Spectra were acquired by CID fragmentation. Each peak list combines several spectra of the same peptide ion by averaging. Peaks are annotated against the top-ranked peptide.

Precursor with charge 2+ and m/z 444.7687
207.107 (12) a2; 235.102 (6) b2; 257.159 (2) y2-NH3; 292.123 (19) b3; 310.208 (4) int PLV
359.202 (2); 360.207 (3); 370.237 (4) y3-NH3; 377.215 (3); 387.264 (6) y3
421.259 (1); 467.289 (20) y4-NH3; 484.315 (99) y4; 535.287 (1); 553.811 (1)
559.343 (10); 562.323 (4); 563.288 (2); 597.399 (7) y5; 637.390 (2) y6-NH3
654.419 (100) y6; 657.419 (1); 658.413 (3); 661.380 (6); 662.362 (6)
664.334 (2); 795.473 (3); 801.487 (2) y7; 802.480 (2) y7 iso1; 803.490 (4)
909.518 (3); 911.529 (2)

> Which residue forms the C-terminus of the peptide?
That is arginine (R).

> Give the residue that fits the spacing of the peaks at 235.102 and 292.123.
The peaks are 57.021 apart, matching glycine (G) with residue mass 57.021.

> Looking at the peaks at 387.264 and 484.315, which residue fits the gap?
Observed 97.051, residue mass 97.053, matched to proline (P).

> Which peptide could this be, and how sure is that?
SFGIPLVR (prob. 99%)

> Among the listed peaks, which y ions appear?
y3, y4, y5, y6 and y7.